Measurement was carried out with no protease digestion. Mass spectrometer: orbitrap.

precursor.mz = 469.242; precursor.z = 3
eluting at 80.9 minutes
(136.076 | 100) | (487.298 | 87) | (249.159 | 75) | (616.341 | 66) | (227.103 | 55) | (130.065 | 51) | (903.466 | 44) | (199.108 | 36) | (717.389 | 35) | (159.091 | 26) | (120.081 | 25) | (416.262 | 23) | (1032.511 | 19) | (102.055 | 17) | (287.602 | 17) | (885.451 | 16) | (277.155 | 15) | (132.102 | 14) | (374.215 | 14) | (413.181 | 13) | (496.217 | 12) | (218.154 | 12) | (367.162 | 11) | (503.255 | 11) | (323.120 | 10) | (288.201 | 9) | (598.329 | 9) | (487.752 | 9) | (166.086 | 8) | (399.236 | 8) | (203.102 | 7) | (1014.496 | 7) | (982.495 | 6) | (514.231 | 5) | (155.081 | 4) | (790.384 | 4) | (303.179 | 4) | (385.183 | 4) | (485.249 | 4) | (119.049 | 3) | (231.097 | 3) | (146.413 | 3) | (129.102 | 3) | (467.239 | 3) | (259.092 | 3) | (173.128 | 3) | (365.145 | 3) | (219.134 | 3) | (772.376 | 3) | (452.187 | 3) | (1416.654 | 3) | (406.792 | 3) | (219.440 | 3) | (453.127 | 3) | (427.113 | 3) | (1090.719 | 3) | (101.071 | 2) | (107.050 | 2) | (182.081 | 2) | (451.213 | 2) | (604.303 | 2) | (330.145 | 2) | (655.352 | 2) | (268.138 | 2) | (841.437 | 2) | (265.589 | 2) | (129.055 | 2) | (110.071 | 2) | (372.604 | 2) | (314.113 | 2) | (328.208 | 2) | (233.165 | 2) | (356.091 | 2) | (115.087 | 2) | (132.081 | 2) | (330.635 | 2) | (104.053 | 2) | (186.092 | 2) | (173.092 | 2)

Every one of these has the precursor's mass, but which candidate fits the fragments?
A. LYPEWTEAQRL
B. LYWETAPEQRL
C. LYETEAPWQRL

A (LYPEWTEAQRL). Matched b and y ion counts: 11 for A, 4 for B and 4 for C.

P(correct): 0.99
Identified fragments:
- y1+, 132.102
- y2+, 288.201
- y3+, 416.262
- y4+, 487.298
- y5+, 616.341
- y6+, 717.389
- y7+, 903.466
- y8+, 1032.511
- b2+, 277.155
- b4+, 503.255
- b6+, 790.384
- y3-NH3+, 399.236
- y5-H2O+, 598.329
- y7-H2O+, 885.451
- y8-H2O+, 1014.496
- a2+, 249.159
- int(PE-CO), 199.108
- int(TE-CO), 203.102
- int(PE), 227.103
- int(TE), 231.097
- int(PEW), 413.181
- int(EAQR), 485.249
- int(PEWT), 514.231
- Imm-Q, 101.071
- Imm-E, 102.055
- Imm-Y, 136.076
- Imm-W, 159.091